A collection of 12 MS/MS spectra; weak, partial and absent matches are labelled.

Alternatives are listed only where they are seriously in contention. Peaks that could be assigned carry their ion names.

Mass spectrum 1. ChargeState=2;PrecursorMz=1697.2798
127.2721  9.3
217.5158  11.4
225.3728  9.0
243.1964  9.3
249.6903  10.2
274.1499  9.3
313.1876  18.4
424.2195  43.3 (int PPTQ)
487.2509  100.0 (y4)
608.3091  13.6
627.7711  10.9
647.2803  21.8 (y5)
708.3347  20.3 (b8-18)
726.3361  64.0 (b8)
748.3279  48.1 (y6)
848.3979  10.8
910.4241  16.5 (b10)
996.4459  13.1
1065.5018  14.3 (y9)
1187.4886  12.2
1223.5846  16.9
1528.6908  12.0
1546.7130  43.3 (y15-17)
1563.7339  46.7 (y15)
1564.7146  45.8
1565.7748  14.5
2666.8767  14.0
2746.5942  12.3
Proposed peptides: {"ASGSPPTQPSPASDSGSGYVPGSVSAAFVTC[Carbamidomethyl]PNEK": "tentative, 60%"}
Observed mass: 3392.545 Da

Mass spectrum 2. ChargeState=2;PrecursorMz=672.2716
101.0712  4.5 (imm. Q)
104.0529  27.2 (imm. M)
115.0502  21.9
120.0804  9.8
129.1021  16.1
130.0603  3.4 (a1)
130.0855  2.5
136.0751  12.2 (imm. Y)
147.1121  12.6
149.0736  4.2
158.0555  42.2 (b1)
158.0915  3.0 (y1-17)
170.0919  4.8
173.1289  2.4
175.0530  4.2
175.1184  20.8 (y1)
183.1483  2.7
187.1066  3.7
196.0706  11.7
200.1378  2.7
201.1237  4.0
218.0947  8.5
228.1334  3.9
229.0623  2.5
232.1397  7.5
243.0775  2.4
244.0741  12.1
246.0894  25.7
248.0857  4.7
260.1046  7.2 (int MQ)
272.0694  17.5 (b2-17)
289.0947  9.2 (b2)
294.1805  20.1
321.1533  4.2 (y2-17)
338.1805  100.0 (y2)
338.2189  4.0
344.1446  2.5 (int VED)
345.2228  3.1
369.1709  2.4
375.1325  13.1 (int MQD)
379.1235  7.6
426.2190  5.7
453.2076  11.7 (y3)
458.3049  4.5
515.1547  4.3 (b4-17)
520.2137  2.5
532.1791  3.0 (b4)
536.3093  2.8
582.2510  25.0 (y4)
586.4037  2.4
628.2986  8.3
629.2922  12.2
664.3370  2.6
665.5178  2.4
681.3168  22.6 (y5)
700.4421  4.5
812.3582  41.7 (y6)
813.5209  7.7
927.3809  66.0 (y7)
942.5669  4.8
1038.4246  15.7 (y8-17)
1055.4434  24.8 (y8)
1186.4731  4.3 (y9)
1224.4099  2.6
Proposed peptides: {"[Carbamyl]-NMQDMVEDYR": "fairly confident, 85%"}
Mods: carbamylation on the N-terminus
Formula: C53H82N16O21S2
Monoisotopic mass: 1342.5282 Da
Backbone bonds with an ion: 9 of 9
Organism: Homo sapiens
Observed mass: 1342.529 Da

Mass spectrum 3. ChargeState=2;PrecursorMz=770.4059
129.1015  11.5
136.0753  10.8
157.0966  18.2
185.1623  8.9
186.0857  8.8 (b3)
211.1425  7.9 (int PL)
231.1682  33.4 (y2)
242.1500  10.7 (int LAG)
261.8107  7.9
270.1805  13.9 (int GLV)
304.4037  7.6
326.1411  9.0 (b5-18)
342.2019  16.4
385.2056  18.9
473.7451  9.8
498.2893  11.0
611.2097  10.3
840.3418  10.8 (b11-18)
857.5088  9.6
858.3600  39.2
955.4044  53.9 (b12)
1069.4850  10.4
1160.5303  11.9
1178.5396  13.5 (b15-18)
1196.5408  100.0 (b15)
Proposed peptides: {"GAGASGGPSTDPLAGLVL": "fairly confident, 90%"}
Mods: none
Formula: C66H110N18O24
Monoisotopic mass: 1538.7940 Da
Backbone bonds with an ion: 4 of 17
Organism: Homo sapiens
Observed mass: 1538.797 Da
Specificity: one end was not made by the enzyme

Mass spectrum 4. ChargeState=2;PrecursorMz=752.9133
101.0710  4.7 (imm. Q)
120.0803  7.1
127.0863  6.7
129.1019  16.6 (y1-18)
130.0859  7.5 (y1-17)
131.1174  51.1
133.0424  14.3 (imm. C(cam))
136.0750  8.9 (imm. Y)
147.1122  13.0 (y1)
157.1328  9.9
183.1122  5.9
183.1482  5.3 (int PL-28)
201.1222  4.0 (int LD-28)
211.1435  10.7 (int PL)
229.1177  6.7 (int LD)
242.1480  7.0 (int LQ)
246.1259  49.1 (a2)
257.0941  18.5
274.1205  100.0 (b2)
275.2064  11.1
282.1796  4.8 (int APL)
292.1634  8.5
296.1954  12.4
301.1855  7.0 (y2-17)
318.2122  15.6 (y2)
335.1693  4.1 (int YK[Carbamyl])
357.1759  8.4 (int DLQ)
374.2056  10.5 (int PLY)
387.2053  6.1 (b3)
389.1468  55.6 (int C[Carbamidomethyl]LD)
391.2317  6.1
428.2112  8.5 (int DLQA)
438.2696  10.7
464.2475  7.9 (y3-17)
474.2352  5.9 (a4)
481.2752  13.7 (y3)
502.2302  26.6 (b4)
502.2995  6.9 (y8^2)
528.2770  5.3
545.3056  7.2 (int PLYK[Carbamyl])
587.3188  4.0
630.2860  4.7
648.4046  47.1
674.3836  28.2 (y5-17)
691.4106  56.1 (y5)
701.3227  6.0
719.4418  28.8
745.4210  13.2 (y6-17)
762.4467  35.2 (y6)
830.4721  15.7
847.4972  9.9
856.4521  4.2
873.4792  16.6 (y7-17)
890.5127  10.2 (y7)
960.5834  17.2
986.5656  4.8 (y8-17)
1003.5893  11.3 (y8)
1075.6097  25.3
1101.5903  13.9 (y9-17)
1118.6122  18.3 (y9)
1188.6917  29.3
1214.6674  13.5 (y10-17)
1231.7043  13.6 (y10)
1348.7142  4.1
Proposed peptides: {"IC[Carbamidomethyl]LDLQAPLYK[Carbamyl]K": "fairly confident, 90%"}
Mods: carbamidomethylation on C2 and carbamylation on K11
Formula: C68H113N17O19S
Monoisotopic mass: 1503.8119 Da
Backbone bonds with an ion: 9 of 11
Organism: Homo sapiens
Observed mass: 1503.812 Da

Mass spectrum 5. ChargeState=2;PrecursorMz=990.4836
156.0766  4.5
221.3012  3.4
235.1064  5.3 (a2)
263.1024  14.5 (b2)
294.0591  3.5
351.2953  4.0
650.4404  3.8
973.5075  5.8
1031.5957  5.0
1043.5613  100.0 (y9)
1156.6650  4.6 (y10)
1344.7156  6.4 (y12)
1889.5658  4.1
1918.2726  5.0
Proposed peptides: {"DFVNC[Carbamidomethyl]STLPALNLASW[Oxidation]R": "doubtful, 35%"}
Observed mass: 1978.953 Da

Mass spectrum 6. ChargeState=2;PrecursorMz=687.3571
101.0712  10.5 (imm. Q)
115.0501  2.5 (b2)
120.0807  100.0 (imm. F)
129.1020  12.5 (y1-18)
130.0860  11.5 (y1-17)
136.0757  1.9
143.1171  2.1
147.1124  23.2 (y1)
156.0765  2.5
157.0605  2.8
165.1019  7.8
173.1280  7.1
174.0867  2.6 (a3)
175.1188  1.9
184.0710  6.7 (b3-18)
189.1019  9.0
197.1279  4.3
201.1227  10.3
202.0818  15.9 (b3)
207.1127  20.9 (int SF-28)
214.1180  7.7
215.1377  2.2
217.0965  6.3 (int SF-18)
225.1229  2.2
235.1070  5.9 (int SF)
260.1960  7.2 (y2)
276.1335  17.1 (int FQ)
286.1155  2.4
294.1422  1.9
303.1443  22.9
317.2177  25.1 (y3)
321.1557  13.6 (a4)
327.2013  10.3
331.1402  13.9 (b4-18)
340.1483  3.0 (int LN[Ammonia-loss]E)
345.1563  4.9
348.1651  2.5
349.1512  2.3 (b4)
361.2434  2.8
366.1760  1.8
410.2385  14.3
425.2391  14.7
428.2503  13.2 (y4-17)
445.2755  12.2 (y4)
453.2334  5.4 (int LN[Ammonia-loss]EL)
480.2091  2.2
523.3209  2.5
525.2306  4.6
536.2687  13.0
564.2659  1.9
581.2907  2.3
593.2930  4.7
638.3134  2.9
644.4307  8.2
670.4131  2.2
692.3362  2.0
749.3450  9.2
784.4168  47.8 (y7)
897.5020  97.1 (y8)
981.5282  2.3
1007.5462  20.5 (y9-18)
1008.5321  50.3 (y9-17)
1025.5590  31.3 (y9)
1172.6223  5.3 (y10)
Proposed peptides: {"GGSFQLN[Ammonia-loss]ELQGLK": "leaning, 65%", "GGSFQLNELQ[Ammonia-loss]GLK": "doubtful, 5%"}
These differ only in where the modification sits.
Observed mass: 1372.700 Da

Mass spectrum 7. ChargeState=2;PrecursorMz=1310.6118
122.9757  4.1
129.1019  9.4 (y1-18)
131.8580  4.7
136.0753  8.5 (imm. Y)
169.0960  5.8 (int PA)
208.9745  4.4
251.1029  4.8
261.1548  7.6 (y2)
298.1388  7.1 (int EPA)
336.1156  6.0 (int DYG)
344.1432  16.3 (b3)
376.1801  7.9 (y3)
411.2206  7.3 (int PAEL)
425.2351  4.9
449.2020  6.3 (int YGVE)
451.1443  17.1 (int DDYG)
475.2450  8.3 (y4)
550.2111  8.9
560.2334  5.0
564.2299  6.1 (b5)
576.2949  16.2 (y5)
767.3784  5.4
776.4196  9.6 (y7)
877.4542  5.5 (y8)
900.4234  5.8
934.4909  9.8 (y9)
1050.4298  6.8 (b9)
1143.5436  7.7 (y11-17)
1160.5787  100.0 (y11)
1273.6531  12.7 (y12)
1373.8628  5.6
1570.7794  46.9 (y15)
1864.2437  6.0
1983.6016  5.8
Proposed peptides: {"IDDYGVEEEPAELPEGTSLTVDNK": "confident, 99%"}
Mods: none
Formula: C112H174N26O46
Monoisotopic mass: 2619.2076 Da
Backbone bonds with an ion: 12 of 23
Organism: Homo sapiens
Observed mass: 2619.209 Da
Specificity: one end was not made by the enzyme

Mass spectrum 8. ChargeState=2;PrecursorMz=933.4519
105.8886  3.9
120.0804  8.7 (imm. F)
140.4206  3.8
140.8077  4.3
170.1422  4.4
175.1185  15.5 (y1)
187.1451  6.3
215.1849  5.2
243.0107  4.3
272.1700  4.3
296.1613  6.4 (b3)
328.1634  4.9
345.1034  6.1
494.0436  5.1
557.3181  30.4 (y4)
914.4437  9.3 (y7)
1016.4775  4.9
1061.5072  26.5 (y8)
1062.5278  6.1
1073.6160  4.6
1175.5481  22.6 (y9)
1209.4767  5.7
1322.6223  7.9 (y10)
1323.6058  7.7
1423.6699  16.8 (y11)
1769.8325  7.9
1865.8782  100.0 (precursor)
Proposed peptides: {"PPTFTFNFNNEPWVR": "confident, 99%"}
Mods: none
Formula: C89H120N22O23
Monoisotopic mass: 1864.8897 Da
Backbone bonds with an ion: 8 of 14
Organism: Homo sapiens
Observed mass: 1864.889 Da
Specificity: one end was not made by the enzyme

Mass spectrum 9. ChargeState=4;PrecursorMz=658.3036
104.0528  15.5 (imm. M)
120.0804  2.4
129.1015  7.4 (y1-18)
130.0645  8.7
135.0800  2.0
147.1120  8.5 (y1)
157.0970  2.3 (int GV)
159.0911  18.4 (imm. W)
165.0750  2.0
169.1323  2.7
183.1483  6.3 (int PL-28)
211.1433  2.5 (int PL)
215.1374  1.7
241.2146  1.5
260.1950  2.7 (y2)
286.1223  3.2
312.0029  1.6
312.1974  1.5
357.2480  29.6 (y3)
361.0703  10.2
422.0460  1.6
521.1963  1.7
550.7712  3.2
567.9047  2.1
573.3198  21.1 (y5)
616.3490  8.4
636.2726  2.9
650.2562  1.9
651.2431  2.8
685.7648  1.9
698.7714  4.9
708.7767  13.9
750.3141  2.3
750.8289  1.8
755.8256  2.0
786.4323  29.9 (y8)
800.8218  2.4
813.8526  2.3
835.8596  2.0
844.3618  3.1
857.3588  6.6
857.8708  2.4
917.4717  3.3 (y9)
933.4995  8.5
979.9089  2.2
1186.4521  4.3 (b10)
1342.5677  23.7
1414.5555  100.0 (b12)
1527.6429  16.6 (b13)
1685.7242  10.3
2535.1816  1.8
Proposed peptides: {"LMEQYGTPNNIDIWMGGVSEPLK with a calcium ion in place of two protons (+37.947 Da) (unlocalised)": "tentative, 40%"}
Observed mass: 2629.185 Da

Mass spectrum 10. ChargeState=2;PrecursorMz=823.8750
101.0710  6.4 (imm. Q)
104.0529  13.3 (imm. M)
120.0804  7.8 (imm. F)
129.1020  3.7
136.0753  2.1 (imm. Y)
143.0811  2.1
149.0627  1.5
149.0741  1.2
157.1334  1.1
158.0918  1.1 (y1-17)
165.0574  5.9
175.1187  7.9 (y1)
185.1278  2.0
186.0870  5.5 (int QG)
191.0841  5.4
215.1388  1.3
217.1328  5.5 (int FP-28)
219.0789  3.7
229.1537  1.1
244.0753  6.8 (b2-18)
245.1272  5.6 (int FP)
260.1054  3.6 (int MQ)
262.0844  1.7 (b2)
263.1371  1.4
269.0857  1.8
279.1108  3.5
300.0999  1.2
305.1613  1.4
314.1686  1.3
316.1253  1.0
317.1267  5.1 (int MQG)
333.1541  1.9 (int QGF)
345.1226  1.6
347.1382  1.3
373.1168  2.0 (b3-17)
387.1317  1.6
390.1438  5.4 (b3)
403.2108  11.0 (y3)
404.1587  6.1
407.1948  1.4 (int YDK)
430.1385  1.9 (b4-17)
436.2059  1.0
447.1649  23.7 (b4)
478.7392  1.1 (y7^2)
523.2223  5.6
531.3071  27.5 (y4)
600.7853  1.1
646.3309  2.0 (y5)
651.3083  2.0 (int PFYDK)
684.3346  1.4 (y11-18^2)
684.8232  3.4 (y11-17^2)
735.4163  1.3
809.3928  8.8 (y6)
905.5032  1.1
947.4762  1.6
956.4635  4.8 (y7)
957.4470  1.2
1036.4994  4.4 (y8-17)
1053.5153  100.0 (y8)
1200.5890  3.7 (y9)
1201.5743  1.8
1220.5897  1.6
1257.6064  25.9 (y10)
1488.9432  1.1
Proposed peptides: {"[Carbamyl]-SMQGFPFYDKPMR": "fairly confident, 90%"}
Mods: carbamylation on the N-terminus
Formula: C74H107N19O20S2
Monoisotopic mass: 1645.7381 Da
Backbone bonds with an ion: 10 of 12
Organism: Homo sapiens
Observed mass: 1645.735 Da

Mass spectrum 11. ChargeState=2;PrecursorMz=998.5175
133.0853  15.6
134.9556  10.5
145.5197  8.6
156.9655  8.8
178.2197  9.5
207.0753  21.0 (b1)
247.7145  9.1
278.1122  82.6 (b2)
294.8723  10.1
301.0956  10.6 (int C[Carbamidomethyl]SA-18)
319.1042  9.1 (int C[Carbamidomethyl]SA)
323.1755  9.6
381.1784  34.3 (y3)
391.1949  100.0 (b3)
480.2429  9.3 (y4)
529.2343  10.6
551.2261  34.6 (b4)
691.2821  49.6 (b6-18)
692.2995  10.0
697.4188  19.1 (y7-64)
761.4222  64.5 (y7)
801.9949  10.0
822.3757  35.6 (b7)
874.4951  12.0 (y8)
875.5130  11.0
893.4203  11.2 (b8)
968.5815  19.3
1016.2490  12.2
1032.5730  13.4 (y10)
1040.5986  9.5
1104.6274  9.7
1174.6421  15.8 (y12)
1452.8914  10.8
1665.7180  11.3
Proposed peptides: {"[Carbamyl]-YAIC[Carbamidomethyl]SALAASALPALVM[Oxidation]SK": "fairly confident, 90%"}
Mods: carbamylation on the N-terminus, carbamidomethylation on C4 and oxidation on M17
Formula: C87H146N22O27S2
Monoisotopic mass: 1995.0169 Da
Backbone bonds with an ion: 11 of 18
Organism: Homo sapiens
Observed mass: 1995.020 Da

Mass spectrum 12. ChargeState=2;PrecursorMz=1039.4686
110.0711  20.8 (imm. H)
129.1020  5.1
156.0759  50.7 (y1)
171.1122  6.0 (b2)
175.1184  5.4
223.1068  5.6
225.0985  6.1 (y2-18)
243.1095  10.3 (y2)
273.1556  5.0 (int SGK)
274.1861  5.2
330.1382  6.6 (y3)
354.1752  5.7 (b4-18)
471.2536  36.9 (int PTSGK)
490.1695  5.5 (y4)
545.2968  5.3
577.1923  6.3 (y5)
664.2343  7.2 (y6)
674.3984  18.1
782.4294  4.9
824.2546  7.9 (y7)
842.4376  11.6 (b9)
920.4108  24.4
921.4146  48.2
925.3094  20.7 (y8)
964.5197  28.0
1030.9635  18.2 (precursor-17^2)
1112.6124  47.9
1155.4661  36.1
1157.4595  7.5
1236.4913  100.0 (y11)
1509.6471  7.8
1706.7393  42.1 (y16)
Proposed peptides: {"LGSNPTSGKPTITC[Carbamidomethyl]SSC[Carbamidomethyl]SSH": "confident, 99%"}
Mods: carbamidomethylation on C14 and carbamidomethylation on C17
Formula: C82H136N26O33S2
Monoisotopic mass: 2076.9205 Da
Backbone bonds with an ion: 11 of 19
Organism: Homo sapiens
Observed mass: 2076.923 Da
Specificity: one end was not made by the enzyme

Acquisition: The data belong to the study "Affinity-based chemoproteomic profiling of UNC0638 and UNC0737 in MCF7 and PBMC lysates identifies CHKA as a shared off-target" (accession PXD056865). organism=Homo sapiens. The peptides result from digestion with trypsin. Instrument = Q Exactive. Fragment peaks have been charge-reduced to 1+ wherever their charge could be determined.